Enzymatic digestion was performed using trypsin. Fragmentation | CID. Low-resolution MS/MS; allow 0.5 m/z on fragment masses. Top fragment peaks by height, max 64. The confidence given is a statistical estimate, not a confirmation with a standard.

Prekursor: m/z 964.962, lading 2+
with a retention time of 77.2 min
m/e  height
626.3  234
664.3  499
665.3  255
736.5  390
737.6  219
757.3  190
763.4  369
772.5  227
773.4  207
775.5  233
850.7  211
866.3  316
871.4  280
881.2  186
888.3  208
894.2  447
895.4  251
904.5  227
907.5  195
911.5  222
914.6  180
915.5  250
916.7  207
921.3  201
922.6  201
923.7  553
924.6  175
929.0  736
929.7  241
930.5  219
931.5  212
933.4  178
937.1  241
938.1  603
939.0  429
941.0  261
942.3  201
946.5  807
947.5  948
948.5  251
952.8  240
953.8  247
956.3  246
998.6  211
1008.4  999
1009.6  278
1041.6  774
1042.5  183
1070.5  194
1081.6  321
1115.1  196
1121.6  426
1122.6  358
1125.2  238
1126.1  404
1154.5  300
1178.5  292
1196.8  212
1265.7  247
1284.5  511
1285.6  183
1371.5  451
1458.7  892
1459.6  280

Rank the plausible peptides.
* IGSNVSSYINMVC(+57.02)DTLR	99%

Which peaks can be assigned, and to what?
664.3 y5; 665.3 y5 13C; 763.4 y6; 894.2 y7; 895.4 y7 13C; 921.3 b9; 1008.4 y8; 1009.6 y8 13C; 1121.6 y9; 1122.6 y9 13C; 1265.7 b12; 1284.5 y10; 1285.6 y10 13C; 1371.5 y11; 1458.7 y12; 1459.6 y12 13C

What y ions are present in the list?
y5, y6, y7, y8, y9, y10, y11 and y12.